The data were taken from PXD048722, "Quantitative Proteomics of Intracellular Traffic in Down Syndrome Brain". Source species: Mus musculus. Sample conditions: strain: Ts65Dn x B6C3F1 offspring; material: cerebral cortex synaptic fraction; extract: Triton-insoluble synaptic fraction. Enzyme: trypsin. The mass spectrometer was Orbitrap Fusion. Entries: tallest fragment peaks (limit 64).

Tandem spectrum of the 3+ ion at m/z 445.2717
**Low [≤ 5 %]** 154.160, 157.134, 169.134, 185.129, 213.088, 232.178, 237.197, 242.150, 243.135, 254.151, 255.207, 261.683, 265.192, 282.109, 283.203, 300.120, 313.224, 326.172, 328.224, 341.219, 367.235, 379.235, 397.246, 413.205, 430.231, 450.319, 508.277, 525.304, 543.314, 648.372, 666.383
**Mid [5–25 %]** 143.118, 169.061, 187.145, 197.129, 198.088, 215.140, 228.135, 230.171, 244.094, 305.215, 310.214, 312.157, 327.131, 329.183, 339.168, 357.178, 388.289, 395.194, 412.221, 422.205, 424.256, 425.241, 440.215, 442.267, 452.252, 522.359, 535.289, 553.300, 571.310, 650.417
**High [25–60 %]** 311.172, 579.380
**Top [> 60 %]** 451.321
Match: EGGLLTLAGAK[+304.2071] (confident, 99%)
Modified residues: a TMTpro tag on K11 | Monoisotopic mass: 1332.7938 Da | Intensity explained: 62% | Bond coverage: 7 of 10 | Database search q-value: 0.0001 | Source protein: Dihydropteridine reductase (Qdpr, Q8BVI4) | Protein positions: 125-135 | Taxon: Mus musculus | Precursor neutral mass: 1332.793 Da | Order not shown by the fragments: E1-G3, L5-T6
Explained peaks:
- 451.321: y1
- 522.359: y2
- 261.683: y2²⁺
- 579.380: y3
- 650.417: y4
- 244.094: b3
- 357.178: b4
- 571.310: b6
- 169.061: b2-H2O
- 339.168: b4-H2O
- 452.252: b5-H2O
- 553.300: b6-H2O
- 666.383: b7-H2O
- 329.183: a4
- 543.314: a6
- 157.134: int LA-CO
- 185.129: int LA
- 187.145: int LT-CO
- 197.129: int LT-H2O
- 215.140: int LT
- 228.135: int GGL
- 242.150: int LAG
- 310.214: int LLT-H2O
- 328.224: int LLT
- 341.219: int GGLL
- 305.215: intact tag